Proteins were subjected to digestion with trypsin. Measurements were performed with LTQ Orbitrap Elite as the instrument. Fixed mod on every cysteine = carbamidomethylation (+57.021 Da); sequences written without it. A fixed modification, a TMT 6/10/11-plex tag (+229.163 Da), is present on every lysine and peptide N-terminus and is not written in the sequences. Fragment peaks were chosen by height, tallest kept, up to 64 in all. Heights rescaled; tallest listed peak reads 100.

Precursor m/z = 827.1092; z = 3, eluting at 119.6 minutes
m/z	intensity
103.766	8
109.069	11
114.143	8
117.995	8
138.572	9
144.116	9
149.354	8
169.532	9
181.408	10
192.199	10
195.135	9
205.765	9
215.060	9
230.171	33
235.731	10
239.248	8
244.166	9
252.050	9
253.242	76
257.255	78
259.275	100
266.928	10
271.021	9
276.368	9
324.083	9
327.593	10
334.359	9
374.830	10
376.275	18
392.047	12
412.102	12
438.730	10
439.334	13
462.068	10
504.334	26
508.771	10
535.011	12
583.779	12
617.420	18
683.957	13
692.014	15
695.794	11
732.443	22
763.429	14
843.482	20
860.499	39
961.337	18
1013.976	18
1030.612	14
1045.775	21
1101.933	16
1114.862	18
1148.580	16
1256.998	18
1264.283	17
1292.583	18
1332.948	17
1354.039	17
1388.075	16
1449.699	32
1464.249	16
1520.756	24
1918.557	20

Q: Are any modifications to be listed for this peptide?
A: Yes, report deamidation on N2.

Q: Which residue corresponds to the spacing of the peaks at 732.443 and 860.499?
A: Spacing 128.056 -> glutamine (Q), residue mass 128.059.

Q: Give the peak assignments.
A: 376.275 [y1] | 504.334 [y2] | 617.420 [y3] | 732.443 [y4] | 860.499 [y5] | 1030.612 [y7] | 1148.580 [b6] | 1449.699 [b9] | 1520.756 [b10] | 843.482 [y5-NH3] | 508.771 [b5-NH3²⁺] | 230.171 [whole tag]

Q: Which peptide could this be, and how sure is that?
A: SN(deam)KEDDVSDAVQDIQK
Conf.: high, 90%

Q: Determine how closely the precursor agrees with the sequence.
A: The expected m/z is 827.1092, making the error 0.0 ppm.